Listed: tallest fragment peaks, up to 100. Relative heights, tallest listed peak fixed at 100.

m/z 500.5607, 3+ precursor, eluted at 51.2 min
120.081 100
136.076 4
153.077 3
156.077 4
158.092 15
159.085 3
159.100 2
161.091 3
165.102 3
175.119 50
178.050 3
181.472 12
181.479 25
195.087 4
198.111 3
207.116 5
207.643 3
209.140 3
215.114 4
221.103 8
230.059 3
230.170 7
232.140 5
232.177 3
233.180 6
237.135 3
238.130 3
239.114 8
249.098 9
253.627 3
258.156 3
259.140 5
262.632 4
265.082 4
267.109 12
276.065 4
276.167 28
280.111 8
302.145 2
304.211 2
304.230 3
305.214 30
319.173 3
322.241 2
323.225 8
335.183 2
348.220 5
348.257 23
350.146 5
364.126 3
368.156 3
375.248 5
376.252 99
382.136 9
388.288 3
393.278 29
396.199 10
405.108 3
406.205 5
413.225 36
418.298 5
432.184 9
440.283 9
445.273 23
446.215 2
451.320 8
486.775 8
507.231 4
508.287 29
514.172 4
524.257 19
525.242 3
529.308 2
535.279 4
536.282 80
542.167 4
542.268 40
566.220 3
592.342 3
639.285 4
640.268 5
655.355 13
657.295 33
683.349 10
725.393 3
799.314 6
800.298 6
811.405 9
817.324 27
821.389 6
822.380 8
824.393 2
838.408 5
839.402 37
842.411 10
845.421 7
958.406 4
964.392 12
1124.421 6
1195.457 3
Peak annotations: y1 = 175.12, y2 = 276.17, y3 = 413.23, y3 2+ = 207.12, y4 = 542.27, y5 = 657.30, y6 = 817.32, y7 = 964.39, y8 = 1124.42, b1 = 376.25, b2 = 536.28, b3 = 683.35, b5 = 958.41, y1-NH3 = 158.09, y2-H2O = 258.16, y2-NH3 = 259.14, y3-NH3 = 396.20, y3-H2O 2+ = 198.11, y4-H2O = 524.26, y4-NH3 = 525.24, y4-H2O 2+ = 262.63, y5-H2O = 639.29, y5-NH3 = 640.27, y6-H2O = 799.31, y6-NH3 = 800.30, a1 = 348.26, a2 = 508.29, a3 = 655.36, HT-H2O internal = 221.10, HT internal = 239.11, EH-H2O internal = 249.10, EH internal = 267.11, C(cam)D internal = 276.07, EHT-H2O internal = 350.15, DEH-H2O internal = 364.13, EHT internal = 368.16, DEH internal = 382.14, C(cam)DE internal = 405.11, C(cam)DEH internal = 542.17, imm(F) = 120.08, cleaved tag = 305.21
Peptide matches: {"(tmtpro)-AC(cam)FC(cam)DEHTR": "almost certain, 99%"}
PTMs: a TMTpro tag on the N-terminus, carbamidomethylation on C2 and carbamidomethylation on C4; Theoretical neutral mass: 1498.6618 Da; Share of listed intensity explained: 68%; Backbone bonds with an ion: 8 of 8; Organism: Mus musculus; Measured neutral mass: 1498.660 Da; Residues whose order the peaks leave open: none

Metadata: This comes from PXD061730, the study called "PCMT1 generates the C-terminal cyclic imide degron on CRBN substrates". The study covers Homo sapiens and Mus musculus. Sample details: run type: fraction series; material: hippocampus; tmt channels: wild type and Crbn knockout mice (4 each); fraction: 14. Proteins were cut into peptides with trypsin. Acquisition details: instrument Orbitrap Eclipse, fragmentation HCD.